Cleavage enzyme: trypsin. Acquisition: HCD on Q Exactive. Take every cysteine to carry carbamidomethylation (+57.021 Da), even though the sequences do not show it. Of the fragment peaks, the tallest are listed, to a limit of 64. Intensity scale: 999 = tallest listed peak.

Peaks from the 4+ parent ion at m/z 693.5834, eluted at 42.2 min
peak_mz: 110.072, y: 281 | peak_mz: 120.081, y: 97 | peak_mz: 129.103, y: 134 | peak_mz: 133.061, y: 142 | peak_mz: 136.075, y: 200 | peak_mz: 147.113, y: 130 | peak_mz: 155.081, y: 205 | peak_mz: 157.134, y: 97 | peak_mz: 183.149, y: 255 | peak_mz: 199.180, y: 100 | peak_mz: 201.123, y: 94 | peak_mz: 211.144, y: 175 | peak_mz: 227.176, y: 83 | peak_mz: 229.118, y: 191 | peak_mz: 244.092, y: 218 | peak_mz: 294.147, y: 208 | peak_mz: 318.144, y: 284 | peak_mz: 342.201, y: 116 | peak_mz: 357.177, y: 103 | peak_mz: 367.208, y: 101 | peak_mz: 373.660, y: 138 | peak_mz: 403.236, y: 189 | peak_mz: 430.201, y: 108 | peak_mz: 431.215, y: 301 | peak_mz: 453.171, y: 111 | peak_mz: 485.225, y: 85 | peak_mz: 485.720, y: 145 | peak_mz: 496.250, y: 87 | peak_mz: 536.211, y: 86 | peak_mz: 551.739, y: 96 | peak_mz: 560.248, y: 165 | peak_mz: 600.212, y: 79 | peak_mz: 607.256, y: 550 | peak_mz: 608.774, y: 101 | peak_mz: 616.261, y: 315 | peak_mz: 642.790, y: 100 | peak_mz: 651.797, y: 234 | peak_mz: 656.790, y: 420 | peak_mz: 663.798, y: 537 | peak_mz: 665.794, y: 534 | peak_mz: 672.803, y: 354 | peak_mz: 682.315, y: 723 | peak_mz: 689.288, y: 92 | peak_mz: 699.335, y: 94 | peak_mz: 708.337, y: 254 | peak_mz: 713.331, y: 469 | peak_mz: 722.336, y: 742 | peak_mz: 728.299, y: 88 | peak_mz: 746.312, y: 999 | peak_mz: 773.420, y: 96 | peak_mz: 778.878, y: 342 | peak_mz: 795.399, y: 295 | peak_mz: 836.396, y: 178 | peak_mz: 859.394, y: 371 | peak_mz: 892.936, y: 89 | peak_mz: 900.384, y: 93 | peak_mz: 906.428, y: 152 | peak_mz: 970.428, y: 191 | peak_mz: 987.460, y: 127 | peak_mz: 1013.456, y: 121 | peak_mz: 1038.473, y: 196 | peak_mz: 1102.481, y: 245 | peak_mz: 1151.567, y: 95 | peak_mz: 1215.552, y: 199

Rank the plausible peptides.
LPGYLGNCHSSGTVILDQLGEEHM[Oxidation]K
ID confidence: 99%

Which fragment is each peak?
- 110.072: immonium H
- 129.103: y1-H2O
- 136.075: immonium Y
- 147.113: y1
- 155.081: int(PG)
- 183.149: a2
- 199.180: int(IL-CO)
- 201.123: int(TV)
- 211.144: b2
- 227.176: int(IL)
- 229.118: int(LD)
- 244.092: int(DQ)
- 294.147: y2
- 318.144: int(PGY)
- 342.201: int(ILD)
- 357.177: int(LDQ)
- 367.208: y3-CH4SO
- 373.660: y6(2+)
- 430.201: y7(2+)
- 453.171: int(GEEH)
- 485.225: y8-H2O(2+)
- 485.720: y8-NH3(2+)
- 496.250: y4-CH4SO
- 551.739: y9(2+)
- 560.248: y4
- 663.798: b13-H2O(2+)
- 672.803: b13(2+)
- 682.315: y6-CH4SO
- 689.288: y5
- 713.331: b14-H2O(2+)
- 722.336: b14(2+)
- 728.299: y6-H2O
- 746.312: y6
- 778.878: b15(2+)
- 795.399: y7-CH4SO
- 859.394: y7
- 892.936: b17(2+)
- 970.428: y8-NH3
- 987.460: y8
- 1102.481: y9
- 1151.567: y10-CH4SO
- 1215.552: y10

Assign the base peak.
For m/z 746.312, the assignment is y6: the last 6 residues (GEEHMK), charge 1+.

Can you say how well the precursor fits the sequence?
The error is -0.3 ppm relative to the theoretical m/z of 693.5836.